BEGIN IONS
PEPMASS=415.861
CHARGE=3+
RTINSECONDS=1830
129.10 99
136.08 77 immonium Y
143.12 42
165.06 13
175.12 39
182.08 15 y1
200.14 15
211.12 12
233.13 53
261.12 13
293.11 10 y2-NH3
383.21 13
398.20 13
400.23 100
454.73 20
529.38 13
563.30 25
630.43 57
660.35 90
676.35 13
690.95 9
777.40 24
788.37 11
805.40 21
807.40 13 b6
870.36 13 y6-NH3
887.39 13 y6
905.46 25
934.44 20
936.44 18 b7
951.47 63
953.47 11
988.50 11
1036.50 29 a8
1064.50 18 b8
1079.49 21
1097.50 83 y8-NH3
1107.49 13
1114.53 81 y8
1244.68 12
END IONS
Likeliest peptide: MARYEREQY (confident, 99%)
Explained intensity: 30%
Cleavages seen: 5 of 8
Residues whose order the peaks leave open: A2-R3, Y4-R6

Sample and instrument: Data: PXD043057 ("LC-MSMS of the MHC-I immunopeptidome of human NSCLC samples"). The sample under study is from Homo sapiens. Sample details: material: lung tumor tissue; clinical group: non-small cell lung carcinoma; extract: MHC class I immunoprecipitation (W6/32), eluted peptides. The peptides were measured without protease digestion. What were the spectra measured on? orbitrap.